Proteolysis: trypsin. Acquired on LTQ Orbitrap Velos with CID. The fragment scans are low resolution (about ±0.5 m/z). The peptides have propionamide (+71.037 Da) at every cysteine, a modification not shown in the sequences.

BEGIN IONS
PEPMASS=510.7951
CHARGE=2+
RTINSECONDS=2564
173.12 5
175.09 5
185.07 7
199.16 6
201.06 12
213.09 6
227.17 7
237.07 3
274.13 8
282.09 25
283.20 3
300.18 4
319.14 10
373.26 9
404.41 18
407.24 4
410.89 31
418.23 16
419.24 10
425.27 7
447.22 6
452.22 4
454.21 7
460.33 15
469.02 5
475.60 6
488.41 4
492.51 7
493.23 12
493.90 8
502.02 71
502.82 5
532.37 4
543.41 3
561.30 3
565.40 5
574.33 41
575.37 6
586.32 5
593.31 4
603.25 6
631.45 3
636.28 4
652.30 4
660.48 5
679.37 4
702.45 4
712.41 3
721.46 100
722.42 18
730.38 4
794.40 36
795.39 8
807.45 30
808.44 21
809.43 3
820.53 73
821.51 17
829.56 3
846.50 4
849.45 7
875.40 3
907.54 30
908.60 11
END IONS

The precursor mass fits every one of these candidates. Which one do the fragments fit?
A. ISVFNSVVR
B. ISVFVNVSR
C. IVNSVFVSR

Best fit: A
Matching the b and y ions to the spectrum gives 15 for A, 13 for B and 8 for C.

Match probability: 0.99
Assignments: y6 = 721.46, y7 = 820.53, p-18(2+) = 502.02, y5 = 574.33, y7(2+) = 410.89, y8 = 907.54, b3-18 = 282.09, y6 isotope = 722.42, y7 isotope = 821.51, y4 = 460.33, b2 = 201.06, y8 isotope = 908.60, y3 = 373.26, y2 = 274.13, y5 isotope = 575.37, b4 = 447.22, y1 = 175.09, a2 = 173.12, b8 = 846.50, b3 = 300.18, b7-17 = 730.38, b5-18 = 543.41, b5 = 561.30, b8-17 = 829.56